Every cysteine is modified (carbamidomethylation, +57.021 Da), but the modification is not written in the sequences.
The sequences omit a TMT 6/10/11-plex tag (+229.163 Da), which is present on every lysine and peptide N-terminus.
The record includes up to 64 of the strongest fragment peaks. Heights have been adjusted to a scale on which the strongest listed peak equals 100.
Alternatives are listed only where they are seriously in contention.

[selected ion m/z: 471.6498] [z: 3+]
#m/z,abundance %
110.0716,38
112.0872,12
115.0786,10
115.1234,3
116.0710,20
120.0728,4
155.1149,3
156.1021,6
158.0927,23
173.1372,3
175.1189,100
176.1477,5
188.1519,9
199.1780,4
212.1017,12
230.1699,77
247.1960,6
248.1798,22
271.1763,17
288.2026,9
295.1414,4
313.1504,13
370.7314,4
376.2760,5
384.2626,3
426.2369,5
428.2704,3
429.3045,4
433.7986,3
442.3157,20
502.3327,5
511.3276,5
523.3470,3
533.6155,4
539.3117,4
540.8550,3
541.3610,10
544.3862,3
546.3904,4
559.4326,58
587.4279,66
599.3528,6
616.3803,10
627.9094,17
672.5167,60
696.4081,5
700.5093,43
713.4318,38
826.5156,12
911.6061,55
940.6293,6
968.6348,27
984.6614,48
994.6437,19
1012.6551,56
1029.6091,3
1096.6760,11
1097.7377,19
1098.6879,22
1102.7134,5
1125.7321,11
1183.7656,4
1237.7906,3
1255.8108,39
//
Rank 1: KLPNTLLR
Probability correct: 0.99
Alternative assignments: none
Formula: C59[13C]8H119N15[15N]2O15; Theoretical neutral mass: 1411.9281 Da; Precursor mass error: -0.3 ppm; Matched intensity: 69%; Cleavages seen: 7 of 7; Neutral mass: 1411.928 Da
Fragment matches: {"175.1189": "y1", "230.1699": "intact tag", "587.4279": "b1", "672.5167": "a2", "559.4326": "a1", "1012.6551": "b5", "911.6061": "b4", "984.6614": "a5", "700.5093": "b2", "713.4318": "y6", "158.0927": "y1-NH3", "1097.7377": "a6", "994.6437": "b5-H2O", "271.1763": "y2-NH3", "313.1504": "internal-PNT", "826.5156": "y7", "112.0872": "imm. R-NH3", "212.1017": "internal-PN", "1125.7321": "b6", "616.3803": "y5", "288.2026": "y2", "599.3528": "y5-NH3", "502.3327": "y4", "696.4081": "y6-NH3", "426.2369": "internal-LPNT", "295.1414": "internal-PNT-H2O", "384.2626": "y3-NH3"}

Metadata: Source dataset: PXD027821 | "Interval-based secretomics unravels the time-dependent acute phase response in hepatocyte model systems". Sample from Homo sapiens. Recorded for this sample: material: secretome (cell culture supernatant). Digestion: trypsin. MS used: Q Exactive.